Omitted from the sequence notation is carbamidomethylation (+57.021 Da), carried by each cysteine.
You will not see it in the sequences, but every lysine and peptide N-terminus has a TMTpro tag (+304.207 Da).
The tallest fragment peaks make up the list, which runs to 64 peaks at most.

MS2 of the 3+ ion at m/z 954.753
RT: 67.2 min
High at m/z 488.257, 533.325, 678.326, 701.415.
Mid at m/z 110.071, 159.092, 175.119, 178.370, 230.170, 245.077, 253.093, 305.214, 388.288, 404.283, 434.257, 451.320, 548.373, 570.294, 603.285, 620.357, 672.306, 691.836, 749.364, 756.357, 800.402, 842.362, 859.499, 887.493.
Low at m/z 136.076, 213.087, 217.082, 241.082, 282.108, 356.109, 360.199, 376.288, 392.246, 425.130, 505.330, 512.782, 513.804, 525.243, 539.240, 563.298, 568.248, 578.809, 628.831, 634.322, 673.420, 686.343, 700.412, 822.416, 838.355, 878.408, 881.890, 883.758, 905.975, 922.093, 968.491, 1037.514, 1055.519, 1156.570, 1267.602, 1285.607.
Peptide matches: {"SLDSDES(ph)EDEDDDYQQKR": "moderate", "SLDS(ph)DESEDEDDDYQQKR": "very weak"}
Positional isomers that this scan does not fully resolve.
Source protein: 28 kDa heat- and acid-stable phosphoprotein (Pdap1, Q3UHX2)
Precursor neutral mass: 2861.237 Da
Peak labels (top candidate):
136.08  imm(Y)
175.12  y1
305.21  intact tag
392.25  b1
505.33  b2
513.80  y5^2
620.36  b3
628.83  y7^2
686.34  y8^2
822.42  b5
922.09  p-H3PO4^3

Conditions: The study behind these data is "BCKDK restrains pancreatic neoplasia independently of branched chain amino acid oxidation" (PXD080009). Organism of origin: Mus musculus. Sample conditions: material: pancreas tissue; extract: phosphopeptide enrichment (Fe-NTA). Proteins were digested with trypsin. Instrument: Orbitrap Fusion Lumos, HCD.